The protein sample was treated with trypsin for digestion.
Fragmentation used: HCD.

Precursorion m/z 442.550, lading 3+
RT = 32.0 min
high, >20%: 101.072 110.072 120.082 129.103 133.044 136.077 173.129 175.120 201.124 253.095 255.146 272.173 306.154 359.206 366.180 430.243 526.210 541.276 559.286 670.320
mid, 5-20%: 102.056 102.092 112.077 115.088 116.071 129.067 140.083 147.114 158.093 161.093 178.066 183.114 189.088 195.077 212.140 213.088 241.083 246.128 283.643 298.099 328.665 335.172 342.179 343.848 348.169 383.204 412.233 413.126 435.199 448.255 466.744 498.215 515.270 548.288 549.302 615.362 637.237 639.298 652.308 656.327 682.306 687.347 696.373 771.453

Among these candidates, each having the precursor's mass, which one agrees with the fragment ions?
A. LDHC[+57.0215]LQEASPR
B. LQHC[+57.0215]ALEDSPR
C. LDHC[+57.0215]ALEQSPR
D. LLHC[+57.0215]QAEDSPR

LDHC[+57.0215]LQEASPR, option A.

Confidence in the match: very strong, 99%
Fragment ions: {"101.072": "immonium Q", "102.056": "immonium E", "110.072": "immonium H", "133.044": "immonium C(cam)", "158.093": "y1-NH3", "175.120": "y1", "201.124": "a2", "253.095": "int(DH)", "255.146": "y2-NH3", "272.173": "y2", "298.099": "int(HC[+57.0215])", "335.172": "y6-H2O++", "342.179": "y3-NH3", "348.169": "b3-H2O", "359.206": "y3", "366.180": "b3", "412.233": "y4-H2O", "413.126": "int(DHC[+57.0215])", "430.243": "y4", "498.215": "a4", "526.210": "b4", "541.276": "y5-H2O", "559.286": "y5", "639.298": "b5", "670.320": "y6-NH3", "687.347": "y6"}